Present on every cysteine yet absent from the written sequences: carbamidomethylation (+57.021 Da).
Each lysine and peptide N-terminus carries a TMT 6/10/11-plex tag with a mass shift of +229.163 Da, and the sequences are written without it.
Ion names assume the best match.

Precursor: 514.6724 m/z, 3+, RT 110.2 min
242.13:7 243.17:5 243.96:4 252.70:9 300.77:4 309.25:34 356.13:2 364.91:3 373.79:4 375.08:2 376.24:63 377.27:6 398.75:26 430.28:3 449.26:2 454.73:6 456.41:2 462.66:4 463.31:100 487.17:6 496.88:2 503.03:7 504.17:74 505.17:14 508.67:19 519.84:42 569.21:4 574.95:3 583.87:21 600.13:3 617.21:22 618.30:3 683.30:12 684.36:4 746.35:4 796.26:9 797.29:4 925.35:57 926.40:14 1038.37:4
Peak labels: [(252.70, "y2++"), (309.25, "y3++"), (373.79, "y4++"), (376.24, "y1"), (377.27, "y1 M+1"), (398.75, "b5++"), (430.28, "y5++"), (463.31, "b6++"), (504.17, "y2"), (505.17, "y2 M+1"), (508.67, "precursor-H2O+++"), (519.84, "b7++"), (569.21, "b3"), (574.95, "b8-H2O++"), (583.87, "b8++"), (617.21, "y3"), (618.30, "y3 M+1"), (683.30, "b4"), (684.36, "b4 M+1"), (746.35, "y4"), (796.26, "b5"), (797.29, "b5 M+1"), (925.35, "b6"), (926.40, "b6 M+1"), (1038.37, "b7")]
Candidate: LLLNLELQK
Confidence in the match: almost certain, 99%
Could also be: none
Chemical formula: C66[13C]8H130N14[15N]2O18
Theoretical neutral mass: 1540.9958 Da
Share of listed intensity explained: 90%
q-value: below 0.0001
Taxon: Mus musculus
Measured neutral mass: 1540.995 Da
Residues whose order the peaks leave open: L1-L3

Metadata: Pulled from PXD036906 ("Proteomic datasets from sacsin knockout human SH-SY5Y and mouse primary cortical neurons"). Sample species: Mus musculus. Digestion protease: trypsin. Fragmentation type: CID. Fragment masses are of low resolution, good to about 0.5 m/z.